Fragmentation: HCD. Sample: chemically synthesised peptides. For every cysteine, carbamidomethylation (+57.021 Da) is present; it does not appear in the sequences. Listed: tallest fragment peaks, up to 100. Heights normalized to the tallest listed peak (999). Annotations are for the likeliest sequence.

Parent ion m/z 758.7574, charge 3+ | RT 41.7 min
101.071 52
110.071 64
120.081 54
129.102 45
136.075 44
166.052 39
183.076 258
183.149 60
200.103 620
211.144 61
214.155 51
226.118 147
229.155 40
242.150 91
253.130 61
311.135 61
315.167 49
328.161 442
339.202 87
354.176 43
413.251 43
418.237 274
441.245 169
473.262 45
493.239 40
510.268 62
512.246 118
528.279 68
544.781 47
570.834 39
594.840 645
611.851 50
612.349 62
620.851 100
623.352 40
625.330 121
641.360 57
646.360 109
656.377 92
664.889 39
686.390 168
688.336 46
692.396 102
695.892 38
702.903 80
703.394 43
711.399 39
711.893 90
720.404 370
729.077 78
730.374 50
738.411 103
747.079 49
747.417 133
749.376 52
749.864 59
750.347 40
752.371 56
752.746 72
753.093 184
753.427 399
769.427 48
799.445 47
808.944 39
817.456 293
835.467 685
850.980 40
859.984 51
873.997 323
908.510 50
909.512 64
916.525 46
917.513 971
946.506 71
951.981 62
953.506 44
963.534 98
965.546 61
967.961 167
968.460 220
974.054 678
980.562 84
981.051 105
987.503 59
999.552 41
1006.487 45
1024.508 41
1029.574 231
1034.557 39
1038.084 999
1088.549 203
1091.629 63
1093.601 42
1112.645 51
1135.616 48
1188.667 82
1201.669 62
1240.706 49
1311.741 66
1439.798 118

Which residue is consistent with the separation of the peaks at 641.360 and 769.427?
The residue mass of glutamine (Q) is 128.059, which matches the gap of 128.067.

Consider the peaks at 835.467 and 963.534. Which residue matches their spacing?
Spacing 128.067 -> glutamine (Q), residue mass 128.059.

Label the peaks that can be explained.
imm. Q (101.071) | imm. H (110.071) | b2-NH3 (183.076) | PI-CO internal (183.149) | b2 (200.103) | PI internal (211.144) | QL-CO internal (214.155) | QP internal (226.118) | QL internal (242.150) | y2 (253.130) | b3-NH3 (311.135) | b3 (328.161) | QPI internal (339.202) | y3 (354.176) | a4 (413.251) | y8²⁺ (418.237) | b4 (441.245) | y9-H2O²⁺ (473.262) | b5-H2O (510.268) | y5 (512.246) | b5 (528.279) | b11-H2O²⁺ (611.851) | b11-H2O²⁺ iso1 (612.349) | b11²⁺ (620.851) | b6-H2O (623.352) | y6 (625.330) | b6 (641.360) | y12²⁺ (646.360) | b12²⁺ (656.377) | y19³⁺ (692.396) | y13²⁺ (702.903) | b13-H2O²⁺ (711.399) | b13-NH3²⁺ (711.893) | b13²⁺ (720.404) | y7 (738.411) | parent-H2O³⁺ (752.746) | y14²⁺ (753.427) | b7 (769.427) | y15-NH3²⁺ (808.944) | y15²⁺ (817.456) | y8 (835.467) | y16²⁺ (873.997) | y17-H2O²⁺ (908.510) | y17²⁺ (917.513) | y9-NH3 (946.506) | y9 (963.534) | b9-H2O (965.546) | y18²⁺ (974.054) | y19-NH3²⁺ (1029.574) | y10 (1034.557) | y19²⁺ (1038.084) | y20-NH3²⁺ (1093.601) | y11 (1135.616) | b11 (1240.706) | b12 (1311.741) | b13 (1439.798)

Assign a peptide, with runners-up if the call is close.
AQQLSLQTLRTAQPIIGTTHP
Reliability: 99%